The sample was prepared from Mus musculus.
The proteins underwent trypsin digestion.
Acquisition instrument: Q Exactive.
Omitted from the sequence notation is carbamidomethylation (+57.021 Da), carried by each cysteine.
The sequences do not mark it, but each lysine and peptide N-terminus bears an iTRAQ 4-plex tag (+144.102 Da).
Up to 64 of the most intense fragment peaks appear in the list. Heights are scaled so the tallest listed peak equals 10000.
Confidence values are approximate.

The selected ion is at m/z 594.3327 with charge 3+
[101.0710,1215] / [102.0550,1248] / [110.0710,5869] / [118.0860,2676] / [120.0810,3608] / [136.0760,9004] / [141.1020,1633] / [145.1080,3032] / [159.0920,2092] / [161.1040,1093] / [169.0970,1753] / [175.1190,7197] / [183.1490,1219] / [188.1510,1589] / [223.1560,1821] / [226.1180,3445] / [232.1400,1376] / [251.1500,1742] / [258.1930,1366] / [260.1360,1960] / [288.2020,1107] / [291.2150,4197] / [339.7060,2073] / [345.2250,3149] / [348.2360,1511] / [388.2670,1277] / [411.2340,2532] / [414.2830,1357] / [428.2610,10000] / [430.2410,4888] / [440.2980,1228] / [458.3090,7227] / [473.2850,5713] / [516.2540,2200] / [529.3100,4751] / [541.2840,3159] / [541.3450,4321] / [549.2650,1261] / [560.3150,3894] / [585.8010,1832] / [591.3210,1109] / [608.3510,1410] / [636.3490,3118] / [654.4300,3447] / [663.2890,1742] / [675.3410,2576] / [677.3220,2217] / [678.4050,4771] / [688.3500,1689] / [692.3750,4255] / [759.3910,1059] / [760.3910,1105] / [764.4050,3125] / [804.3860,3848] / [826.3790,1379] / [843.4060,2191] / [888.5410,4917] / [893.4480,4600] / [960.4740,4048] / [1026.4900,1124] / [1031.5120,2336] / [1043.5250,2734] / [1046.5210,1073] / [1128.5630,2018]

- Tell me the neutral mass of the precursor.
  1779.976 Da, which is the difference m/z − 1.00728 multiplied by 3.

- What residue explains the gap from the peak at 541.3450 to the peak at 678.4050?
  Between the peaks lies a gap of 137.0600, matching histidine (H), for which the residue mass is 137.0589.

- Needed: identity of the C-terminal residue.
  Arginine [R].

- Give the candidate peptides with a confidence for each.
  LSQYQEPIHLPGVR [99%]

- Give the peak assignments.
  y4+: 428.2610
imm(Y): 136.0760
y1+: 175.1190
imm(H): 110.0710
b3+: 473.2850
y8+: 888.5410
y6+: 678.4050
b6+: 893.4480
y5+: 541.3450
b2+: 345.2250
b5+: 764.4050
b4+: 636.3490
cleaved tag: 145.1080
y4-NH3+: 411.2340
y6++: 339.7060
a4+: 608.3510
b1+: 258.1930
imm(E): 102.0550
imm(Q): 101.0710

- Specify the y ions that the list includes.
  y1, y4, y5, y6 and y8.

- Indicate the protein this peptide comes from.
  Propionyl-CoA carboxylase alpha chain, mitochondrial (Pcca, Q91ZA3), residues 413 to 426.

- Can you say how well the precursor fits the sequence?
  The calculated m/z equals 594.3324; accordingly, the error equals +0.5 ppm.

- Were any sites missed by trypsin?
  No.